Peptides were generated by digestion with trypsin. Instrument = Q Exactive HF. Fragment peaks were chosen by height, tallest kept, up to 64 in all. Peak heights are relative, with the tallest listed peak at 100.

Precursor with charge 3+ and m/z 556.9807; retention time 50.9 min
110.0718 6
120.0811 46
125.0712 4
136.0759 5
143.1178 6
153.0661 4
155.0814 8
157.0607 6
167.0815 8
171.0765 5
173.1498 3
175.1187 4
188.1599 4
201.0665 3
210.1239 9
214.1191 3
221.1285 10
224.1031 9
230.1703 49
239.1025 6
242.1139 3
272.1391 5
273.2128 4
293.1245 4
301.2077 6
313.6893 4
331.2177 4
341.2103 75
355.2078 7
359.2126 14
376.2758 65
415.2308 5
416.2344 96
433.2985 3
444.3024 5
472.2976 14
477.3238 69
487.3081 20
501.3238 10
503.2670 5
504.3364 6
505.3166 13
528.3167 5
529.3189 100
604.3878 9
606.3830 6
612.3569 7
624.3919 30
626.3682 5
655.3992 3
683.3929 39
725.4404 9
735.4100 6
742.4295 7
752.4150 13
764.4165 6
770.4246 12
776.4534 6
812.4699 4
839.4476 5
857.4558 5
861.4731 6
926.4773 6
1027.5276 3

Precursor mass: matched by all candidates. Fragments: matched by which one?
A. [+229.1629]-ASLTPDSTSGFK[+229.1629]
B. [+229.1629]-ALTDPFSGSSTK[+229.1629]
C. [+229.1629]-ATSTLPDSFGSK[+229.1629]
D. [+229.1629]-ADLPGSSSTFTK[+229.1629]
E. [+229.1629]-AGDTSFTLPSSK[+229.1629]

Answer: D

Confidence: confident
Fragment annotation:
- y(1) +K[+229.1629], 376.2758
- y(2) +T, 477.3238
- y(3) +F, 624.3919
- y(4) +T, 725.4404
- y(5) +S, 812.4699
- b(1) +[+229.1629]-A, 301.2077
- b(2) +D, 416.2344
- b(3) +L, 529.3189
- b(4) +P, 626.3682
- b(5) +G, 683.3929
- b(6) +S, 770.4246
- b(7) +S, 857.4558
- y(3)-18, 606.3830
- b(6)-18, 752.4150
- b(7)-18, 839.4476
- b(8)-18, 926.4773
- b(9)-18, 1027.5276
- a(1), 273.2128
- a(3), 501.3238
- a(5), 655.3992
- a(6), 742.4295
- internal-PG, 155.0814
- internal-PGS-18, 224.1031
- internal-PGS, 242.1139
- imm F, 120.0811
- tag ion, 230.1703